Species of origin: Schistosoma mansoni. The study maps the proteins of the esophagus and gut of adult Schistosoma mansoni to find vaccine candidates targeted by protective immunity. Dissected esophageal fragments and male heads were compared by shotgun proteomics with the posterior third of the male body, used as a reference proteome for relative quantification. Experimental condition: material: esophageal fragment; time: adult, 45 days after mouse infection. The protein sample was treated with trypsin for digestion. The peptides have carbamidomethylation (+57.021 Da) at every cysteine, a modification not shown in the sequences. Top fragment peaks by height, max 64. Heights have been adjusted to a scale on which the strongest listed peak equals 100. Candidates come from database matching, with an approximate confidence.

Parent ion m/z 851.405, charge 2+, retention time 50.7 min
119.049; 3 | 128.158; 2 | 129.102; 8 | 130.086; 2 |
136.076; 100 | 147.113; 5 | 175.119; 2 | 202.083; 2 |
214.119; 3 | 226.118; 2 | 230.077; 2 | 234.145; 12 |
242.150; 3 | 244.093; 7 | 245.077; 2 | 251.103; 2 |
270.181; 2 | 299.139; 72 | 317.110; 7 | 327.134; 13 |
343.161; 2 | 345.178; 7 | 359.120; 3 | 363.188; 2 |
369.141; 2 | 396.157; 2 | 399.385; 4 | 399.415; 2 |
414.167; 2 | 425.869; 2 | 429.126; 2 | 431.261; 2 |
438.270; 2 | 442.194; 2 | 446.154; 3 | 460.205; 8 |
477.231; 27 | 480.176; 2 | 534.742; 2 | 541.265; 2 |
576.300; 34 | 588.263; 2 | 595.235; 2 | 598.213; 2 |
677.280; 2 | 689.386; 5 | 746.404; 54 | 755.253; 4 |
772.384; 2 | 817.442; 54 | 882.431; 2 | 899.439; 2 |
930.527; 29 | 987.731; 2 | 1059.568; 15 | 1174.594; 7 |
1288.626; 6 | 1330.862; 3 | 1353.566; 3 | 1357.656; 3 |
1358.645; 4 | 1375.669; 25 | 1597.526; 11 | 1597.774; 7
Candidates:
  YYSNDELAGIVNESK - 0.99
Mods: none
Formula: C74H112N18O28
Bond coverage: 13 of 14
Measured neutral mass: 1700.795 Da
Peak assignments: 136.076 -> Imm-Y; 299.139 -> a(2); 746.404 -> y(7); 817.442 -> y(8); 576.300 -> y(5); 930.527 -> y(9); 477.231 -> y(4); 1375.669 -> y(13); 1059.568 -> y(10); 327.134 -> b(2); 234.145 -> y(2); 129.102 -> y(1)-H2O; 460.205 -> y(4)-NH3; 317.110 -> internal SND; 1174.594 -> y(11); 244.093 -> internal NE; 345.178 -> y(3)-H2O; 689.386 -> y(6); 147.113 -> y(1); 1358.645 -> y(13)-NH3; 755.253 -> b(6)-NH3; 1357.656 -> y(13)-H2O; 242.150 -> internal LAG; 446.154 -> internal SNDE; 359.120 -> internal NDE; 214.119 -> internal VN; 343.161 -> internal VNE; 230.077 -> internal ND; 480.176 -> internal YSND; 363.188 -> y(3); 202.083 -> internal SN; 245.077 -> internal DE; 414.167 -> b(3); 130.086 -> y(1)-NH3; 251.103 -> internal YS; 270.181 -> internal GIV; 396.157 -> b(3)-H2O